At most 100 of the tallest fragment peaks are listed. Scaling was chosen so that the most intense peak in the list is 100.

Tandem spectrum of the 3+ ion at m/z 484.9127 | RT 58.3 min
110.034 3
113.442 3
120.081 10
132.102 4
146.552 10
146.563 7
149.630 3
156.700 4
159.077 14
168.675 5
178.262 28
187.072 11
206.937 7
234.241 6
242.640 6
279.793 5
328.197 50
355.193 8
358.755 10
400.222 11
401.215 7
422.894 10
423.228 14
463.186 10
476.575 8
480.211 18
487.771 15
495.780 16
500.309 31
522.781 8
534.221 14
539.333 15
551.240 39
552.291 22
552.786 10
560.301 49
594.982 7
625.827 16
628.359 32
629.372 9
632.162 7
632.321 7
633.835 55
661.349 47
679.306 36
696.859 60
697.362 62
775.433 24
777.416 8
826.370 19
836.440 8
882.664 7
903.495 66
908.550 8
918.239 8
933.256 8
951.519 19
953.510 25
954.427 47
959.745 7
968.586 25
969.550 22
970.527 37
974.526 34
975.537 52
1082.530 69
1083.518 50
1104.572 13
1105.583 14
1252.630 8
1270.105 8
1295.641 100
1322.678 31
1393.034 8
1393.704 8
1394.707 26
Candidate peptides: {"DAFEAQFQKNVR": "secure"}
PTMs: none; Calculated mass: 1451.7157 Da; Share of listed intensity explained: 55%; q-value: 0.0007; Protein match: Mitotic checkpoint serine/threonine-protein kinase BUB1 (BUB1, O43683); Position in protein: 498-509; Organism: Homo sapiens; Observed mass: 1451.716 Da
Labelled peaks:
- 120.08: immonium F
- 159.08: a2
- 187.07: b2
- 422.89: y10^3+
- 423.23: y10^3+ isotope
- 463.19: b4
- 480.21: c4
- 487.77: z8^2+
- 495.78: y8^2+
- 500.31: z4
- 534.22: b5
- 551.24: c5
- 552.29: z9^2+
- 560.30: y9^2+
- 625.83: z10^2+
- 628.36: z5
- 629.37: z5+H
- 633.84: y10^2+
- 661.35: z11^2+
- 679.31: c6
- 775.43: z6
- 826.37: c7
- 903.50: z7
- 954.43: c8
- 974.53: z8
- 975.54: z8+H
- 1082.53: c9
- 1295.64: c11

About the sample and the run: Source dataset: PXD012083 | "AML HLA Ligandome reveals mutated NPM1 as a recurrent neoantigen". The analysed material came from Homo sapiens. Digestion enzyme: none used. Fragmentation was carried out by EThcD.